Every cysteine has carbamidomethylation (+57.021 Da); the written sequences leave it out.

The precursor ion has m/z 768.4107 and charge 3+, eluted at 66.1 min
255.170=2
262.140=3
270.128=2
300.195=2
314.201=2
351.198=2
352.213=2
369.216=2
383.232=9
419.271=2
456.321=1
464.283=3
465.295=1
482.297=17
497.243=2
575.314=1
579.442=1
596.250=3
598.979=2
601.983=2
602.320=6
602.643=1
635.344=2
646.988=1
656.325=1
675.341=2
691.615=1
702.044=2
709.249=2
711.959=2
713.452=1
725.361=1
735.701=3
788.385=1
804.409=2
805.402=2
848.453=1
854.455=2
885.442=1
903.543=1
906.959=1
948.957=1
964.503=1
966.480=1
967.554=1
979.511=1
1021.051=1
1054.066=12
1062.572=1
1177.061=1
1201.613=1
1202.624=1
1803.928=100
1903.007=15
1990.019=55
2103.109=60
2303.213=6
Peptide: SILSVPVASTFTPSKGNAQGVDK
Confidence: 90%
Formula: C101H167N27O34; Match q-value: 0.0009; Cleavage: one end was not made by the enzyme
Labelled peaks: 262.140 = y2 | 314.201 = b3 | 383.232 = b4-H2O | 482.297 = b5-H2O | 725.361 = y14++ | 788.385 = y8 | 804.409 = y16++ | 1201.613 = y12 | 1202.624 = y12 M+1 | 1803.928 = y18 | 1903.007 = y19 | 1990.019 = y20 | 2103.109 = y21 | 2303.213 = precursor

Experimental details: The sample was obtained from Flavobacterium johnsoniae. The protease used was trypsin. Instrument of acquisition: timsTOF Pro.